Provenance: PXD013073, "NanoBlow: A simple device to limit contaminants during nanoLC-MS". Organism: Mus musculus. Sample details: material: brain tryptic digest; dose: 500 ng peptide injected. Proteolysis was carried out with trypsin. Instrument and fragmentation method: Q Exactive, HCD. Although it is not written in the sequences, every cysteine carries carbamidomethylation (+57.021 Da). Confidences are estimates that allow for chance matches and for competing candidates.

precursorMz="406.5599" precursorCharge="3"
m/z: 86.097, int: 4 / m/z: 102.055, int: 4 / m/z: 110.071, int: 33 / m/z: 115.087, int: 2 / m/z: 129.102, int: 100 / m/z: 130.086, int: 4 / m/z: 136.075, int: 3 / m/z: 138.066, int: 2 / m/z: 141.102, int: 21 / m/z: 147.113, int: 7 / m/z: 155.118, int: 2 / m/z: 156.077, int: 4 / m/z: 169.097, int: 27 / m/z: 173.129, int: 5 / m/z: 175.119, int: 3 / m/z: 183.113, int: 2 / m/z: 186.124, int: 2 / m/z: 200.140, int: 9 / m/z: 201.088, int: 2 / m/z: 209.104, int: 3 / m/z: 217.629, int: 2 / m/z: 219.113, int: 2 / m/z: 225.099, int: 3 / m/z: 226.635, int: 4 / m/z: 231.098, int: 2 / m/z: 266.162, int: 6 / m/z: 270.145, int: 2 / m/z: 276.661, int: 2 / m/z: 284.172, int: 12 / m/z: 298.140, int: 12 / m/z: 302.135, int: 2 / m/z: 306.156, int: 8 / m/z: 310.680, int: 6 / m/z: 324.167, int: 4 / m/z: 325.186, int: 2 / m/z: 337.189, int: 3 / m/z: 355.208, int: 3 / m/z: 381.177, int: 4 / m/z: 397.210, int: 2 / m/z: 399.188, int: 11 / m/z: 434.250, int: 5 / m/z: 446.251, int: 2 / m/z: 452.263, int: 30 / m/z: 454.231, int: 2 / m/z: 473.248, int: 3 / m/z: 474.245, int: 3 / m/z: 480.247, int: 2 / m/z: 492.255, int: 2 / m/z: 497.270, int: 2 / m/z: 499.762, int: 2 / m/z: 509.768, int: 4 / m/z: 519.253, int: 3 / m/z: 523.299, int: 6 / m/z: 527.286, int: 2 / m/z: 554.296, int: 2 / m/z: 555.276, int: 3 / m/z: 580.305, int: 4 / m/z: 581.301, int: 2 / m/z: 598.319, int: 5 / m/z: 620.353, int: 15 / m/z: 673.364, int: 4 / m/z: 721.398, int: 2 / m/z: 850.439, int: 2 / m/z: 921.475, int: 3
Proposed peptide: AKPAETPAPAHK (prob. 99%)
Calculated monoisotopic mass: 1216.6564 Da
Matched intensity: 71%
Cleavages seen: 10 of 11
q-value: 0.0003
Species: Mus musculus
Stretches of unproven order: A1-K2
Labelled peaks:
m/z: 86.097, int: 4, label: none / m/z: 102.055, int: 4, label: immonium E / m/z: 110.071, int: 33, label: immonium H / m/z: 115.087, int: 2, label: none / m/z: 129.102, int: 100, label: y1-H2O+ / m/z: 130.086, int: 4, label: y1-NH3+ / m/z: 136.075, int: 3, label: none / m/z: 138.066, int: 2, label: none / m/z: 141.102, int: 21, label: none / m/z: 147.113, int: 7, label: y1+ / m/z: 155.118, int: 2, label: none / m/z: 156.077, int: 4, label: none / m/z: 169.097, int: 27, label: none / m/z: 173.129, int: 5, label: none / m/z: 175.119, int: 3, label: none / m/z: 183.113, int: 2, label: b2-NH3+ / m/z: 186.124, int: 2, label: none / m/z: 200.140, int: 9, label: b2+ / m/z: 201.088, int: 2, label: none / m/z: 209.104, int: 3, label: none / m/z: 217.629, int: 2, label: none / m/z: 219.113, int: 2, label: none / m/z: 225.099, int: 3, label: none / m/z: 226.635, int: 4, label: y4++ / m/z: 231.098, int: 2, label: none / m/z: 266.162, int: 6, label: y2-H2O+ / m/z: 270.145, int: 2, label: int TPA / m/z: 276.661, int: 2, label: none / m/z: 284.172, int: 12, label: y2+ / m/z: 298.140, int: 12, label: int PAE / m/z: 302.135, int: 2, label: int AET / m/z: 306.156, int: 8, label: int PAH / m/z: 310.680, int: 6, label: y6++ / m/z: 324.167, int: 4, label: none / m/z: 325.186, int: 2, label: none / m/z: 337.189, int: 3, label: int PAPA / m/z: 355.208, int: 3, label: y3+ / m/z: 381.177, int: 4, label: none / m/z: 397.210, int: 2, label: none / m/z: 399.188, int: 11, label: int PAET / m/z: 434.250, int: 5, label: y4-H2O+ / m/z: 446.251, int: 2, label: none / m/z: 452.263, int: 30, label: y4+ / m/z: 454.231, int: 2, label: none / m/z: 473.248, int: 3, label: none / m/z: 474.245, int: 3, label: int PAPAH / m/z: 480.247, int: 2, label: b5-NH3+ / m/z: 492.255, int: 2, label: none / m/z: 497.270, int: 2, label: b5+ / m/z: 499.762, int: 2, label: none / m/z: 509.768, int: 4, label: y10++ / m/z: 519.253, int: 3, label: none / m/z: 523.299, int: 6, label: y5+ / m/z: 527.286, int: 2, label: none / m/z: 554.296, int: 2, label: none / m/z: 555.276, int: 3, label: none / m/z: 580.305, int: 4, label: b6-H2O+ / m/z: 581.301, int: 2, label: none / m/z: 598.319, int: 5, label: b6+ / m/z: 620.353, int: 15, label: y6+ / m/z: 673.364, int: 4, label: none / m/z: 721.398, int: 2, label: y7+ / m/z: 850.439, int: 2, label: y8+ / m/z: 921.475, int: 3, label: y9+